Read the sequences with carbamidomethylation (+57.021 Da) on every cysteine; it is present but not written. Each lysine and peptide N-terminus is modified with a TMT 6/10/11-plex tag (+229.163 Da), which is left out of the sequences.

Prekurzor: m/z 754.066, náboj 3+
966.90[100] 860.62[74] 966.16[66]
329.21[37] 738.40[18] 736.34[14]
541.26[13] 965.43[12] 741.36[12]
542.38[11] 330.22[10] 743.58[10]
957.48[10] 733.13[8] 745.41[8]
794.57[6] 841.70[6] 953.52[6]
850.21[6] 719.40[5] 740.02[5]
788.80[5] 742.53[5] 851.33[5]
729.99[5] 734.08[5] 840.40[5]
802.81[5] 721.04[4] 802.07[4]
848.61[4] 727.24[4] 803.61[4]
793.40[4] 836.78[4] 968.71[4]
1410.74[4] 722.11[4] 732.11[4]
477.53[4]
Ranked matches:
1. TPLAVELEVLDGHDPDPGR selected as M+1: 90%
Calculated mass: 2258.1746 Da
Explained intensity: 30%
Bonds covered: 6 of 18
Neutral mass: 2259.176 Da (M+1 peak)
Residues whose order the peaks leave open: T1-E6, E8-L10, H13-D16, P17-R19
Fragment annotation: y(3) = 329.21 | y(7) = 793.40 | y(8) = 850.21 | y(9) = 965.43 | b(6) = 840.40 | b(7) = 953.52 | b(16)(2+) = 966.16 | y(5) or b(3) = 541.26 | b(16)-18(2+) or b(16)-17(2+) = 957.48

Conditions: The sample material stems from Homo sapiens. Conditions of this sample: run type: fraction series; material: hiPSC-derived pancreatic endocrine cells and adult pancreatic islets (mixed in TMT pool); extract: basic pH reversed-phase peptide fraction. The proteins were cleaved with trypsin. How were the spectra acquired? On Orbitrap Fusion, using CID. Fragment tolerance: 0.5 m/z.